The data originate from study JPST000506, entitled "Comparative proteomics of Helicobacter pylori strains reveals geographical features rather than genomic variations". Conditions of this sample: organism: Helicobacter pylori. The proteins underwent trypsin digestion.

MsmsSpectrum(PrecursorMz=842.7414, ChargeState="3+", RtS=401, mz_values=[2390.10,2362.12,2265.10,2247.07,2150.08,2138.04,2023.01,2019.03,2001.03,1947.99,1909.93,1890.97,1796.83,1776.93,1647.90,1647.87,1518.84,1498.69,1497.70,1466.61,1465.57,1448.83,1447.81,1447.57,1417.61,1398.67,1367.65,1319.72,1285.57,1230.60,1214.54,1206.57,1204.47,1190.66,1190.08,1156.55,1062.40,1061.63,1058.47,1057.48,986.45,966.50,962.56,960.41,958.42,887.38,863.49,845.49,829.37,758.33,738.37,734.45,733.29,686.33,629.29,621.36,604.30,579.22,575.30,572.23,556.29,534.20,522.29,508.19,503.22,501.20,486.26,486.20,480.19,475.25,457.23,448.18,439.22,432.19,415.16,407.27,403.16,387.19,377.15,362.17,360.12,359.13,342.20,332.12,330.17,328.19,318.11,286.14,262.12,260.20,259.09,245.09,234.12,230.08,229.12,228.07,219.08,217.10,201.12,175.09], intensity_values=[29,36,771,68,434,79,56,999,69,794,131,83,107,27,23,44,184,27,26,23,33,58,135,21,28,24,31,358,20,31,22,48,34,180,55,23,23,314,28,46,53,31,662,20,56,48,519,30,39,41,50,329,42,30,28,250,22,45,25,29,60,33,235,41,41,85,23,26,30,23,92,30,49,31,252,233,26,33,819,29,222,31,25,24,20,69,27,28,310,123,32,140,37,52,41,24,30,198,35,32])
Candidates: {"FNDMAGNEEAKEEVVEIVDFLK": "very strong, 99%"}
Modifications: none | Mass error: +1.1 ppm | Matched intensity: 78% | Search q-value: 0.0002 | Protein: ATP-dependent zinc metalloprotease FtsH (ftsH, P71408) | Position in protein: 169-190 | Neutral mass: 2525.202 Da | Order not shown by the fragments: L21-K22
Annotation: 201.12 is int(EV-CO), 229.12 is int(EV), 230.08 is int(ND), 234.12 is a2, 245.09 is b2-NH3, 259.09 is int(EE), 260.20 is y2, 262.12 is b2, 318.11 is int(DMA), 328.19 is int(EVV), 342.20 is int(VEI), 359.13 is b3-H2O, 360.12 is b3-NH3, 362.17 is int(VDF), 377.15 is b3, 387.19 is int(KEE), 407.27 is y3, 457.23 is int(EEVV), 475.25 is int(IVDF), 480.19 is a4, 486.26 is int(KEEV), 508.19 is b4, 522.29 is y4, 579.22 is b5, 621.36 is y5, 734.45 is y6, 863.49 is y7, 962.56 is y8, 1061.63 is y9, 1190.08 is y21(2+), 1190.66 is y10, 1319.72 is y11, 1447.57 is b13-H2O, 1447.81 is y12, 1518.84 is y13, 1776.93 is y15, 1890.97 is y16, 1947.99 is y17, 2001.03 is y18-H2O, 2019.03 is y18, 2150.08 is y19, 2247.07 is y20-H2O, 2265.10 is y20